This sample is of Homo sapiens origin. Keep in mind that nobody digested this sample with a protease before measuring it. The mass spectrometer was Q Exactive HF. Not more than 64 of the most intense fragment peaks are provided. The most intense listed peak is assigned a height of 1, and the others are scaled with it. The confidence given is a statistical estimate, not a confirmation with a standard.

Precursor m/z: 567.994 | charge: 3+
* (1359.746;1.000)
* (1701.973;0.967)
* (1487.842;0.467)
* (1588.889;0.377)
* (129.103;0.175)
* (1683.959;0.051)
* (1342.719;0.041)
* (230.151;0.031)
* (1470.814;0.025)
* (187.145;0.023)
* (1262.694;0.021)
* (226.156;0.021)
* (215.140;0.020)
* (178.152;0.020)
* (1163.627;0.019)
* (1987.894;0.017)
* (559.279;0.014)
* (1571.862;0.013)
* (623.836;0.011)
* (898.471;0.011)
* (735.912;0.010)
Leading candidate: ITKPVHKHREMRGL
Estimated probability: 90%
Chemical formula: C74H128N26O18S
Intensity explained: 91%
Bonds covered: 6 of 13
Protein: Large ribosomal subunit protein eL15 (RPL15, P61313)
Position in protein: 151-164
Order not fixed by the main ion series: H6-K7, H8-L14
Fragment assignments: 187.145 = a2; 215.140 = b2; 226.156 = internal-KP; 230.151 = internal-TK; 735.912 = y12-17^2; 898.471 = y7; 1163.627 = y9; 1262.694 = y10; 1342.719 = y11-17; 1359.746 = y11; 1470.814 = y12-17; 1487.842 = y12; 1571.862 = y13-17; 1588.889 = y13; 1701.973 = precursor